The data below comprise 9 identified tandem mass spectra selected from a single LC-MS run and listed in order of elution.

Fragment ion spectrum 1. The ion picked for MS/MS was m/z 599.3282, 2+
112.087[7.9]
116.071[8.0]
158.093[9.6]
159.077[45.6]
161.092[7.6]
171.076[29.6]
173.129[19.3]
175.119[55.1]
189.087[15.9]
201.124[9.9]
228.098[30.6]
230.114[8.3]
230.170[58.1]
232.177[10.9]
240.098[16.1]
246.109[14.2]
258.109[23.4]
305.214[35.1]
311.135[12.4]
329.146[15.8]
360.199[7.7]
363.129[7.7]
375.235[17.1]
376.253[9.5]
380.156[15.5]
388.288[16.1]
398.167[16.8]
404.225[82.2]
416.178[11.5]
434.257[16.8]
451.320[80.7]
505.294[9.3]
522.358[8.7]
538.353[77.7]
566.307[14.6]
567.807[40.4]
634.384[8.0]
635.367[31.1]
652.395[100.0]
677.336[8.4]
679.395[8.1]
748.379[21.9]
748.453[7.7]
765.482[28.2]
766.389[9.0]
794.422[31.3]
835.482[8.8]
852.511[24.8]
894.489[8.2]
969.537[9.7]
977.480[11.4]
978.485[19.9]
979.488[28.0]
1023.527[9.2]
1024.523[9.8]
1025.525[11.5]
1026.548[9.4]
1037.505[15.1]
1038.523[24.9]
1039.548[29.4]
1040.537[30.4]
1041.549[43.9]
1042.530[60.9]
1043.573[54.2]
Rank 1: (tmtpro)-SSSLDTQR (0.90)
Labelled peaks:
112.087[7.9] "imm. R-NH3"
116.071[8.0] "?"
158.093[9.6] "y(1)-NH3"
159.077[45.6] "?"
161.092[7.6] "?"
171.076[29.6] "?"
173.129[19.3] "?"
175.119[55.1] "y(1)"
189.087[15.9] "?"
201.124[9.9] "?"
228.098[30.6] "?"
230.114[8.3] "?"
230.170[58.1] "?"
232.177[10.9] "?"
240.098[16.1] "?"
246.109[14.2] "?"
258.109[23.4] "?"
305.214[35.1] "whole tag"
311.135[12.4] "?"
329.146[15.8] "?"
360.199[7.7] "?"
363.129[7.7] "?"
375.235[17.1] "?"
376.253[9.5] "?"
380.156[15.5] "?"
388.288[16.1] "?"
398.167[16.8] "?"
404.225[82.2] "y(3)"
416.178[11.5] "?"
434.257[16.8] "?"
451.320[80.7] "?"
505.294[9.3] "?"
522.358[8.7] "?"
538.353[77.7] "?"
566.307[14.6] "b(3)"
567.807[40.4] "?"
634.384[8.0] "?"
635.367[31.1] "?"
652.395[100.0] "?"
677.336[8.4] "?"
679.395[8.1] "b(4)"
748.379[21.9] "?"
748.453[7.7] "?"
765.482[28.2] "?"
766.389[9.0] "?"
794.422[31.3] "b(5)"
835.482[8.8] "?"
852.511[24.8] "?"
894.489[8.2] "?"
969.537[9.7] "?"
977.480[11.4] "?"
978.485[19.9] "?"
979.488[28.0] "?"
1023.527[9.2] "b(7)"
1024.523[9.8] "b(7) 13C"
1025.525[11.5] "b(7) 13C2"
1026.548[9.4] "?"
1037.505[15.1] "?"
1038.523[24.9] "?"
1039.548[29.4] "?"
1040.537[30.4] "?"
1041.549[43.9] "?"
1042.530[60.9] "?"
1043.573[54.2] "?"

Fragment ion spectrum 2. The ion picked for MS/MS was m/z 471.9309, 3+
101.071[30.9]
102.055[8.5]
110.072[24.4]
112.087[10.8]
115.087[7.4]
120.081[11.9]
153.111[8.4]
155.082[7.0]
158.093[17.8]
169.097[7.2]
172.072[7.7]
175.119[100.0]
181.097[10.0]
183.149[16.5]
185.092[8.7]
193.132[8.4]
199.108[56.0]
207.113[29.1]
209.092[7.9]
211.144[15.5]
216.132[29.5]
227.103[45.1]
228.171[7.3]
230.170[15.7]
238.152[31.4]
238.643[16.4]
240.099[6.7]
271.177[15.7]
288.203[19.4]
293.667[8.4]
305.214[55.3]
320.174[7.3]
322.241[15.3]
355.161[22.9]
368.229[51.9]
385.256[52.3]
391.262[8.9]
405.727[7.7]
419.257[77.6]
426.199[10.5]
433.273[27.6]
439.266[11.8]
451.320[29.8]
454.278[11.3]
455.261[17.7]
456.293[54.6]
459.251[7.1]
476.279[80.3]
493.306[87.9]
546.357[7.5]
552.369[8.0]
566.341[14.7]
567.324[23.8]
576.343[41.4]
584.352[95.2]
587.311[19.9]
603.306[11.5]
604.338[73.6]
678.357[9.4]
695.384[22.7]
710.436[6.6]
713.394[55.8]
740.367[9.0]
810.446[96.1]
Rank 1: (tmtpro)-NGQPEQAPLR (0.99)
Labelled peaks:
101.071[30.9] "imm. Q"
102.055[8.5] "imm. E"
110.072[24.4] "?"
112.087[10.8] "imm. R-NH3"
115.087[7.4] "?"
120.081[11.9] "?"
153.111[8.4] "?"
155.082[7.0] "?"
158.093[17.8] "y(1)-NH3"
169.097[7.2] "AP internal"
172.072[7.7] "?"
175.119[100.0] "y(1)"
181.097[10.0] "?"
183.149[16.5] "PL-CO internal"
185.092[8.7] "?"
193.132[8.4] "y(3)++"
199.108[56.0] "PE-CO internal"
207.113[29.1] "?"
209.092[7.9] "PE-H2O internal"
211.144[15.5] "PL internal"
216.132[29.5] "?"
227.103[45.1] "PE internal"
228.171[7.3] "?"
230.170[15.7] "?"
238.152[31.4] "?"
238.643[16.4] "?"
240.099[6.7] "?"
271.177[15.7] "y(2)-NH3"
288.203[19.4] "y(2)"
293.667[8.4] "?"
305.214[55.3] "whole tag"
320.174[7.3] "?"
322.241[15.3] "?"
355.161[22.9] "QPE internal"
368.229[51.9] "y(3)-NH3"
385.256[52.3] "y(3)"
391.262[8.9] "a(1)"
405.727[7.7] "y(7)++"
419.257[77.6] "b(1)"
426.199[10.5] "PEQA internal"
433.273[27.6] "?"
439.266[11.8] "y(4)-NH3"
451.320[29.8] "?"
454.278[11.3] "?"
455.261[17.7] "?"
456.293[54.6] "y(4)"
459.251[7.1] "b(2)-NH3"
476.279[80.3] "b(2)"
493.306[87.9] "?"
546.357[7.5] "?"
552.369[8.0] "?"
566.341[14.7] "?"
567.324[23.8] "y(5)-NH3"
576.343[41.4] "a(3)"
584.352[95.2] "y(5)"
587.311[19.9] "b(3)-NH3"
603.306[11.5] "?"
604.338[73.6] "b(3)"
678.357[9.4] "?"
695.384[22.7] "y(6)-H2O"
710.436[6.6] "?"
713.394[55.8] "y(6)"
740.367[9.0] "?"
810.446[96.1] "y(7)"

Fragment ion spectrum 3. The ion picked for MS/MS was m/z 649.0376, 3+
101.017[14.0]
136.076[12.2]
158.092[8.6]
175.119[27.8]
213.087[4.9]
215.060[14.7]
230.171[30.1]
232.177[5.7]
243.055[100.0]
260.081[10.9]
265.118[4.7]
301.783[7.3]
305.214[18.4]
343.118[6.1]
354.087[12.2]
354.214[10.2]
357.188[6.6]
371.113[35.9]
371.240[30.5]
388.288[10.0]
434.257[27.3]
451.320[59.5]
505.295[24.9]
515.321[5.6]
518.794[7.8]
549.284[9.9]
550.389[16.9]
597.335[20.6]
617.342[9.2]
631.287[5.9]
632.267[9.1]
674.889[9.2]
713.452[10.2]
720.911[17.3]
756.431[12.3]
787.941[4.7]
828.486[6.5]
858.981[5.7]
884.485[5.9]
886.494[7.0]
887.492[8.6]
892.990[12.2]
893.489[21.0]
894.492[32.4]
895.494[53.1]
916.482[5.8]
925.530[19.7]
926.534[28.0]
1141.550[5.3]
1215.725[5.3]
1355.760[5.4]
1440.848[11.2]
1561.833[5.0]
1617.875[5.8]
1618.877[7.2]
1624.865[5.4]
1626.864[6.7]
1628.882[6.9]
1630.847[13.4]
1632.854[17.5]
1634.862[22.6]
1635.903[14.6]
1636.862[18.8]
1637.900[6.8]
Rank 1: (tmtpro)-EAPQGEK(tmtpro)PEPVR (0.99)
Labelled peaks:
101.017[14.0] "?"
136.076[12.2] "?"
158.092[8.6] "y(1)-NH3"
175.119[27.8] "y(1)"
213.087[4.9] "?"
215.060[14.7] "?"
230.171[30.1] "?"
232.177[5.7] "?"
243.055[100.0] "?"
260.081[10.9] "?"
265.118[4.7] "?"
301.783[7.3] "?"
305.214[18.4] "whole tag"
343.118[6.1] "?"
354.087[12.2] "?"
354.214[10.2] "y(3)-NH3"
357.188[6.6] "?"
371.113[35.9] "?"
371.240[30.5] "y(3)"
388.288[10.0] "?"
434.257[27.3] "b(1)"
451.320[59.5] "?"
505.295[24.9] "b(2)"
515.321[5.6] "y(6)++"
518.794[7.8] "?"
549.284[9.9] "?"
550.389[16.9] "?"
597.335[20.6] "y(5)"
617.342[9.2] "?"
631.287[5.9] "?"
632.267[9.1] "?"
674.889[9.2] "b(7)++"
713.452[10.2] "?"
720.911[17.3] "y(10)++"
756.431[12.3] "y(11)++"
787.941[4.7] "b(9)++"
828.486[6.5] "?"
858.981[5.7] "?"
884.485[5.9] "?"
886.494[7.0] "?"
887.492[8.6] "?"
892.990[12.2] "?"
893.489[21.0] "?"
894.492[32.4] "?"
895.494[53.1] "?"
916.482[5.8] "?"
925.530[19.7] "?"
926.534[28.0] "?"
1141.550[5.3] "?"
1215.725[5.3] "?"
1355.760[5.4] "?"
1440.848[11.2] "?"
1561.833[5.0] "?"
1617.875[5.8] "?"
1618.877[7.2] "?"
1624.865[5.4] "?"
1626.864[6.7] "?"
1628.882[6.9] "?"
1630.847[13.4] "?"
1632.854[17.5] "?"
1634.862[22.6] "?"
1635.903[14.6] "?"
1636.862[18.8] "?"
1637.900[6.8] "?"

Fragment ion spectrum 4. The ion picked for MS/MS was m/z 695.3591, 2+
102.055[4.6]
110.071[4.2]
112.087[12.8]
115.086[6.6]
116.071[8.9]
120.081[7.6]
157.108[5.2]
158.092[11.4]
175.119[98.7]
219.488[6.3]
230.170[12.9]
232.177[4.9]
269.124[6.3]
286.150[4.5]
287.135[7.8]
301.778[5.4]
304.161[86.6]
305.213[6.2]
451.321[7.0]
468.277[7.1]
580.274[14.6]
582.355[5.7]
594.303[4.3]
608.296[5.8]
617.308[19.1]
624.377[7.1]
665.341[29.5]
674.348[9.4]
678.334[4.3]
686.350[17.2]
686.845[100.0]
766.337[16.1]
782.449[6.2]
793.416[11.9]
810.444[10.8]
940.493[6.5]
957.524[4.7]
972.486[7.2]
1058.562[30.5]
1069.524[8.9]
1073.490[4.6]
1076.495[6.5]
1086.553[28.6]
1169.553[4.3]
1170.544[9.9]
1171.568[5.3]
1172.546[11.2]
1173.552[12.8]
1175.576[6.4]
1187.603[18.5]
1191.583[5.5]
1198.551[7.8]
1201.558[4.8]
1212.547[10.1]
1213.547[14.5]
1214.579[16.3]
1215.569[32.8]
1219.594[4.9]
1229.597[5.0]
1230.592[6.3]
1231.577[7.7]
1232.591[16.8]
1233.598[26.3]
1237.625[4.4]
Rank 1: (tmtpro)-YRGEFEER (0.99)
Labelled peaks:
102.055[4.6] "imm. E"
110.071[4.2] "?"
112.087[12.8] "imm. R-NH3"
115.086[6.6] "?"
116.071[8.9] "?"
120.081[7.6] "imm. F"
157.108[5.2] "y(1)-H2O"
158.092[11.4] "y(1)-NH3"
175.119[98.7] "y(1)"
219.488[6.3] "?"
230.170[12.9] "?"
232.177[4.9] "?"
269.124[6.3] "?"
286.150[4.5] "y(2)-H2O"
287.135[7.8] "y(2)-NH3"
301.778[5.4] "?"
304.161[86.6] "y(2)"
305.213[6.2] "whole tag"
451.321[7.0] "?"
468.277[7.1] "b(1)"
580.274[14.6] "y(4)"
582.355[5.7] "?"
594.303[4.3] "?"
608.296[5.8] "b(7)++"
617.308[19.1] "?"
624.377[7.1] "b(2)"
665.341[29.5] "?"
674.348[9.4] "?"
678.334[4.3] "?"
686.350[17.2] "prec-H2O++"
686.845[100.0] "prec-NH3++"
766.337[16.1] "y(6)"
782.449[6.2] "a(4)"
793.416[11.9] "b(4)-NH3"
810.444[10.8] "b(4)"
940.493[6.5] "b(5)-NH3"
957.524[4.7] "b(5)"
972.486[7.2] "?"
1058.562[30.5] "a(6)"
1069.524[8.9] "b(6)-NH3"
1073.490[4.6] "?"
1076.495[6.5] "?"
1086.553[28.6] "b(6)"
1169.553[4.3] "?"
1170.544[9.9] "?"
1171.568[5.3] "?"
1172.546[11.2] "?"
1173.552[12.8] "?"
1175.576[6.4] "?"
1187.603[18.5] "?"
1191.583[5.5] "?"
1198.551[7.8] "?"
1201.558[4.8] "?"
1212.547[10.1] "?"
1213.547[14.5] "?"
1214.579[16.3] "?"
1215.569[32.8] "?"
1219.594[4.9] "?"
1229.597[5.0] "?"
1230.592[6.3] "?"
1231.577[7.7] "?"
1232.591[16.8] "?"
1233.598[26.3] "?"
1237.625[4.4] "?"

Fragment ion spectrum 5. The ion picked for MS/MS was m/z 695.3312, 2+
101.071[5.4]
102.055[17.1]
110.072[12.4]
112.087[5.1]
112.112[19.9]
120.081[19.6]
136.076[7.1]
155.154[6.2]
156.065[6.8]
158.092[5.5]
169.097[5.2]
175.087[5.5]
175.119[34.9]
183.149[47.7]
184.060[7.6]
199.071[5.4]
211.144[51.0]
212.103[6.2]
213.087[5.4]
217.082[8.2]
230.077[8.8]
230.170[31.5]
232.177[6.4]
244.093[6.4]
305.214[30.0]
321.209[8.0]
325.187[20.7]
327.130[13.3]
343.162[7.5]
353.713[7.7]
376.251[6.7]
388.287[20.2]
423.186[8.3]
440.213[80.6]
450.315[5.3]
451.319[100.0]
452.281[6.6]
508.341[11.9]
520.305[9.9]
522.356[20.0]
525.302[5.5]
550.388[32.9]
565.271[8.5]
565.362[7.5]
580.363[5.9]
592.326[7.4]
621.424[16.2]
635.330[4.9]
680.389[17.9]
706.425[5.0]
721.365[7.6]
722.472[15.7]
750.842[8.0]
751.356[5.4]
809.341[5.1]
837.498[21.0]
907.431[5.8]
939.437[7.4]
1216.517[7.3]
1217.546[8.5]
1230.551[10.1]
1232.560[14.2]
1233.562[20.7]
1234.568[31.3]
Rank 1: (tmtpro)-FEDENFER (0.90)
Labelled peaks:
101.071[5.4] "?"
102.055[17.1] "imm. E"
110.072[12.4] "?"
112.087[5.1] "imm. R-NH3"
112.112[19.9] "?"
120.081[19.6] "imm. F"
136.076[7.1] "?"
155.154[6.2] "?"
156.065[6.8] "?"
158.092[5.5] "y(1)-NH3"
169.097[5.2] "?"
175.087[5.5] "?"
175.119[34.9] "y(1)"
183.149[47.7] "?"
184.060[7.6] "?"
199.071[5.4] "?"
211.144[51.0] "?"
212.103[6.2] "?"
213.087[5.4] "?"
217.082[8.2] "?"
230.077[8.8] "?"
230.170[31.5] "?"
232.177[6.4] "?"
244.093[6.4] "?"
305.214[30.0] "whole tag"
321.209[8.0] "?"
325.187[20.7] "?"
327.130[13.3] "?"
343.162[7.5] "?"
353.713[7.7] "?"
376.251[6.7] "?"
388.287[20.2] "?"
423.186[8.3] "?"
440.213[80.6] "?"
450.315[5.3] "?"
451.319[100.0] "?"
452.281[6.6] "b(1)"
508.341[11.9] "?"
520.305[9.9] "?"
522.356[20.0] "?"
525.302[5.5] "?"
550.388[32.9] "?"
565.271[8.5] "y(4)"
565.362[7.5] "?"
580.363[5.9] "?"
592.326[7.4] "?"
621.424[16.2] "?"
635.330[4.9] "?"
680.389[17.9] "?"
706.425[5.0] "?"
721.365[7.6] "?"
722.472[15.7] "?"
750.842[8.0] "?"
751.356[5.4] "?"
809.341[5.1] "y(6)"
837.498[21.0] "?"
907.431[5.8] "?"
939.437[7.4] "b(5)"
1216.517[7.3] "?"
1217.546[8.5] "?"
1230.551[10.1] "?"
1232.560[14.2] "?"
1233.562[20.7] "?"
1234.568[31.3] "?"

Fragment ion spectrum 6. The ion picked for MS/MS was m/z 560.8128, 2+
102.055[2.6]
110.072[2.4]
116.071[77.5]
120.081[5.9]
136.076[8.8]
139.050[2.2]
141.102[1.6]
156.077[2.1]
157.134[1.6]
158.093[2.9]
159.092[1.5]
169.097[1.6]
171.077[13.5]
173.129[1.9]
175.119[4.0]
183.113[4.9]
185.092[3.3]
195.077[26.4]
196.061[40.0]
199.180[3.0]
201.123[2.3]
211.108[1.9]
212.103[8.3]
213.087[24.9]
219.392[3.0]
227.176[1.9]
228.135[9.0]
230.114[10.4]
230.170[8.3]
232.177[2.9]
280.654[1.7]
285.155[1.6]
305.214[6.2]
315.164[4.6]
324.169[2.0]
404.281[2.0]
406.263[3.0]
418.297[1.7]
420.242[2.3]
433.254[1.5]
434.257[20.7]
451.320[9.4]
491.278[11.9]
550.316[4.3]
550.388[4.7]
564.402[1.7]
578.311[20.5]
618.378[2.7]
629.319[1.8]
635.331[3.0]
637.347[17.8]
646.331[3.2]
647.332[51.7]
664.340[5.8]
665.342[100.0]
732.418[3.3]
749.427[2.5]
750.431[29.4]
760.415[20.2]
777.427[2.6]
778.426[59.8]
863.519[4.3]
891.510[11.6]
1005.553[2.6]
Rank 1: (tmtpro)-EGSSLLNP (0.99)
Labelled peaks:
102.055[2.6] "imm. E"
110.072[2.4] "?"
116.071[77.5] "y(1)"
120.081[5.9] "?"
136.076[8.8] "?"
139.050[2.2] "?"
141.102[1.6] "?"
156.077[2.1] "?"
157.134[1.6] "?"
158.093[2.9] "?"
159.092[1.5] "?"
169.097[1.6] "?"
171.077[13.5] "?"
173.129[1.9] "SL-CO internal"
175.119[4.0] "?"
183.113[4.9] "SL-H2O internal"
185.092[3.3] "?"
195.077[26.4] "?"
196.061[40.0] "?"
199.180[3.0] "LL-CO internal"
201.123[2.3] "SL internal"
211.108[1.9] "?"
212.103[8.3] "y(2)-H2O"
213.087[24.9] "y(2)-NH3"
219.392[3.0] "?"
227.176[1.9] "LL internal"
228.135[9.0] "LN internal"
230.114[10.4] "y(2)"
230.170[8.3] "?"
232.177[2.9] "?"
280.654[1.7] "?"
285.155[1.6] "?"
305.214[6.2] "whole tag"
315.164[4.6] "?"
324.169[2.0] "?"
404.281[2.0] "?"
406.263[3.0] "a(1)"
418.297[1.7] "?"
420.242[2.3] "?"
433.254[1.5] "?"
434.257[20.7] "b(1)"
451.320[9.4] "?"
491.278[11.9] "b(2)"
550.316[4.3] "a(3)"
550.388[4.7] "?"
564.402[1.7] "?"
578.311[20.5] "b(3)"
618.378[2.7] "?"
629.319[1.8] "?"
635.331[3.0] "?"
637.347[17.8] "a(4)"
646.331[3.2] "?"
647.332[51.7] "b(4)-H2O"
664.340[5.8] "?"
665.342[100.0] "b(4)"
732.418[3.3] "?"
749.427[2.5] "?"
750.431[29.4] "a(5)"
760.415[20.2] "b(5)-H2O"
777.427[2.6] "?"
778.426[59.8] "b(5)"
863.519[4.3] "a(6)"
891.510[11.6] "b(6)"
1005.553[2.6] "b(7)"

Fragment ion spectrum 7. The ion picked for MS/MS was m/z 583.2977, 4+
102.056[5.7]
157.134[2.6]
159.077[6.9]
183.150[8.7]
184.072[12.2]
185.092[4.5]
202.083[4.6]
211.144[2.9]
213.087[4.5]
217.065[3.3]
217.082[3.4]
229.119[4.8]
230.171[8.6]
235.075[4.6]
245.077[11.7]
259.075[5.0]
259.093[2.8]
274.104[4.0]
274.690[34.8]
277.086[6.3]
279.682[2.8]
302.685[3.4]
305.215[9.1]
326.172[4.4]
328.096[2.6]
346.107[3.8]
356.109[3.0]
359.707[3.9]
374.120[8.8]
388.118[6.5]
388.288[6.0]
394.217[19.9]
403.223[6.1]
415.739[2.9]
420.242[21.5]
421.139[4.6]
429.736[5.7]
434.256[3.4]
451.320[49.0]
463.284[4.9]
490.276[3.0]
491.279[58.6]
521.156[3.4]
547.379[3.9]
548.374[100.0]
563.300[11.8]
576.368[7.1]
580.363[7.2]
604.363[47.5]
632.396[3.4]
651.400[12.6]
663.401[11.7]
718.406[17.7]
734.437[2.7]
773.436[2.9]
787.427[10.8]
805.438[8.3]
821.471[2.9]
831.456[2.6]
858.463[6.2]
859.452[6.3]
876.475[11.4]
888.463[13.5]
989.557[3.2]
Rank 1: (tmtpro)-DALNSAIDEEM(ox)SADPK(tmtpro) (0.99)
Labelled peaks:
102.056[5.7] "imm. E"
157.134[2.6] "?"
159.077[6.9] "SA internal"
183.150[8.7] "?"
184.072[12.2] "NS-H2O internal"
185.092[4.5] "DP-CO internal"
202.083[4.6] "NS internal"
211.144[2.9] "?"
213.087[4.5] "DP internal"
217.065[3.3] "M(ox)S-H2O internal"
217.082[3.4] "DE-CO internal"
229.119[4.8] "ID internal"
230.171[8.6] "?"
235.075[4.6] "M(ox)S internal"
245.077[11.7] "DE internal"
259.075[5.0] "EM(ox)-H2O internal"
259.093[2.8] "EE internal"
274.104[4.0] "SAD internal"
274.690[34.8] "y(2)++"
277.086[6.3] "EM(ox) internal"
279.682[2.8] "?"
302.685[3.4] "?"
305.215[9.1] "whole tag"
326.172[4.4] "?"
328.096[2.6] "?"
346.107[3.8] "?"
356.109[3.0] "DEE-H2O internal"
359.707[3.9] "?"
374.120[8.8] "DEE internal"
388.118[6.5] "?"
388.288[6.0] "?"
394.217[19.9] "?"
403.223[6.1] "?"
415.739[2.9] "?"
420.242[21.5] "b(1)"
421.139[4.6] "M(ox)SAD internal"
429.736[5.7] "?"
434.256[3.4] "?"
451.320[49.0] "y(1)"
463.284[4.9] "a(2)"
490.276[3.0] "?"
491.279[58.6] "b(2)"
521.156[3.4] "DEEM(ox) internal"
547.379[3.9] "?"
548.374[100.0] "y(2)"
563.300[11.8] "?"
576.368[7.1] "a(3)"
580.363[7.2] "?"
604.363[47.5] "b(3)"
632.396[3.4] "?"
651.400[12.6] "?"
663.401[11.7] "y(3)"
718.406[17.7] "b(4)"
734.437[2.7] "y(4)"
773.436[2.9] "?"
787.427[10.8] "b(5)-H2O"
805.438[8.3] "b(5)"
821.471[2.9] "y(5)"
831.456[2.6] "?"
858.463[6.2] "b(6)-H2O"
859.452[6.3] "b(6)-NH3"
876.475[11.4] "b(6)"
888.463[13.5] "?"
989.557[3.2] "b(7)"

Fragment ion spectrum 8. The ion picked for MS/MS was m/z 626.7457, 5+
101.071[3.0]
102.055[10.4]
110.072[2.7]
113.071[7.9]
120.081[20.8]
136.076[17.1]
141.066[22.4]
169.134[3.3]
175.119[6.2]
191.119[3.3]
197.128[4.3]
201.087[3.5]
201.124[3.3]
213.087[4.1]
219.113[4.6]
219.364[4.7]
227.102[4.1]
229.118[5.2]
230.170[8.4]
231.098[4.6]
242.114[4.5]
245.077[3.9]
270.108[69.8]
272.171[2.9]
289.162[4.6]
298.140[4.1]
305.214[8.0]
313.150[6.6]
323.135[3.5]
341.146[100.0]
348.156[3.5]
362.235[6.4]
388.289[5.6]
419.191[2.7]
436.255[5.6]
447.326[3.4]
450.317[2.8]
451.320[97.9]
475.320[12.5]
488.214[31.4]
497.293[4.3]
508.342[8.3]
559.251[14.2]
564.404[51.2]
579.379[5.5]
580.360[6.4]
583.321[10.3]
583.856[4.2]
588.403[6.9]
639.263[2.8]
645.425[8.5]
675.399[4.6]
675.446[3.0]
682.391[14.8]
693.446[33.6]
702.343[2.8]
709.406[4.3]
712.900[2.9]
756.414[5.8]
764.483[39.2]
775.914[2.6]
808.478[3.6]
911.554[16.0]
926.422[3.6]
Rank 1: (tmtpro)-TEQAK(tmtpro)EESPVEEAVSVVEEK(tmtpro) (0.90)
Labelled peaks:
101.071[3.0] "imm. Q"
102.055[10.4] "imm. E"
110.072[2.7] "?"
113.071[7.9] "?"
120.081[20.8] "?"
136.076[17.1] "?"
141.066[22.4] "?"
169.134[3.3] "?"
175.119[6.2] "?"
191.119[3.3] "?"
197.128[4.3] "?"
201.087[3.5] "?"
201.124[3.3] "?"
213.087[4.1] "?"
219.113[4.6] "?"
219.364[4.7] "?"
227.102[4.1] "?"
229.118[5.2] "?"
230.170[8.4] "?"
231.098[4.6] "?"
242.114[4.5] "?"
245.077[3.9] "?"
270.108[69.8] "?"
272.171[2.9] "?"
289.162[4.6] "?"
298.140[4.1] "?"
305.214[8.0] "whole tag"
313.150[6.6] "?"
323.135[3.5] "?"
341.146[100.0] "?"
348.156[3.5] "?"
362.235[6.4] "?"
388.289[5.6] "?"
419.191[2.7] "?"
436.255[5.6] "?"
447.326[3.4] "?"
450.317[2.8] "?"
451.320[97.9] "y(1)"
475.320[12.5] "?"
488.214[31.4] "?"
497.293[4.3] "?"
508.342[8.3] "?"
559.251[14.2] "?"
564.404[51.2] "?"
579.379[5.5] "?"
580.360[6.4] "y(2)"
583.321[10.3] "?"
583.856[4.2] "b(5)++"
588.403[6.9] "?"
639.263[2.8] "?"
645.425[8.5] "?"
675.399[4.6] "?"
675.446[3.0] "?"
682.391[14.8] "?"
693.446[33.6] "?"
702.343[2.8] "?"
709.406[4.3] "y(3)"
712.900[2.9] "b(7)++"
756.414[5.8] "b(8)++"
764.483[39.2] "?"
775.914[2.6] "?"
808.478[3.6] "y(4)"
911.554[16.0] "?"
926.422[3.6] "?"

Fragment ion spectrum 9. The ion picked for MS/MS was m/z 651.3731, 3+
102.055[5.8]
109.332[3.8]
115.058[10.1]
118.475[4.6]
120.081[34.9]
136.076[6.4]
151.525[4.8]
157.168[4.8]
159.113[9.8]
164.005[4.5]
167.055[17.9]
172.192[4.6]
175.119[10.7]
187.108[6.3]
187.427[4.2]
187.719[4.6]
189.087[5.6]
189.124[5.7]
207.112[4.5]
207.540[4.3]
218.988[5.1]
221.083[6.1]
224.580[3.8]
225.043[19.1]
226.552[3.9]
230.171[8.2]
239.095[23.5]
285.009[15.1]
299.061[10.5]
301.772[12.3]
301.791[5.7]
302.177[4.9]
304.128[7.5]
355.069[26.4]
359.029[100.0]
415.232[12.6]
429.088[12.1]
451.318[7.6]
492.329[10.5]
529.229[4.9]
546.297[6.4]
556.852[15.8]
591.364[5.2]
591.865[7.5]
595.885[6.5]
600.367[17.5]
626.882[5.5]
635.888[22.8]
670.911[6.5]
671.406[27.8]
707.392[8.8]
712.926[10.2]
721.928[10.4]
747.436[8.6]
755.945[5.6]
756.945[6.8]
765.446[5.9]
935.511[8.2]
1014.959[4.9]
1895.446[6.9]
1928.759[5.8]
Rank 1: (tmtpro)-K(tmtpro)FVESAATSFSVA (0.99)
Labelled peaks:
102.055[5.8] "imm. E"
109.332[3.8] "?"
115.058[10.1] "?"
118.475[4.6] "?"
120.081[34.9] "imm. F"
136.076[6.4] "?"
151.525[4.8] "?"
157.168[4.8] "?"
159.113[9.8] "?"
164.005[4.5] "?"
167.055[17.9] "?"
172.192[4.6] "?"
175.119[10.7] "?"
187.108[6.3] "?"
187.427[4.2] "?"
187.719[4.6] "?"
189.087[5.6] "?"
189.124[5.7] "y(2)"
207.112[4.5] "?"
207.540[4.3] "?"
218.988[5.1] "?"
221.083[6.1] "?"
224.580[3.8] "?"
225.043[19.1] "?"
226.552[3.9] "?"
230.171[8.2] "?"
239.095[23.5] "?"
285.009[15.1] "?"
299.061[10.5] "?"
301.772[12.3] "?"
301.791[5.7] "?"
302.177[4.9] "?"
304.128[7.5] "?"
355.069[26.4] "?"
359.029[100.0] "?"
415.232[12.6] "?"
429.088[12.1] "?"
451.318[7.6] "?"
492.329[10.5] "b(3)++"
529.229[4.9] "?"
546.297[6.4] "?"
556.852[15.8] "b(4)++"
591.364[5.2] "b(5)-H2O++"
591.865[7.5] "b(5)-H2O++ 13C"
595.885[6.5] "?"
600.367[17.5] "b(5)++"
626.882[5.5] "b(6)-H2O++"
635.888[22.8] "b(6)++"
670.911[6.5] "?"
671.406[27.8] "b(7)++"
707.392[8.8] "?"
712.926[10.2] "b(8)-H2O++"
721.928[10.4] "b(8)++"
747.436[8.6] "?"
755.945[5.6] "?"
756.945[6.8] "?"
765.446[5.9] "b(9)++"
935.511[8.2] "?"
1014.959[4.9] "?"
1895.446[6.9] "?"
1928.759[5.8] "?"

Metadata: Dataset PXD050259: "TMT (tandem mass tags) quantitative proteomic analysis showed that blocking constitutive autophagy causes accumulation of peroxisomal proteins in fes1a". Sample origin: Arabidopsis thaliana. Proteolysis: trypsin. These are HCD spectra acquired on Q Exactive HF.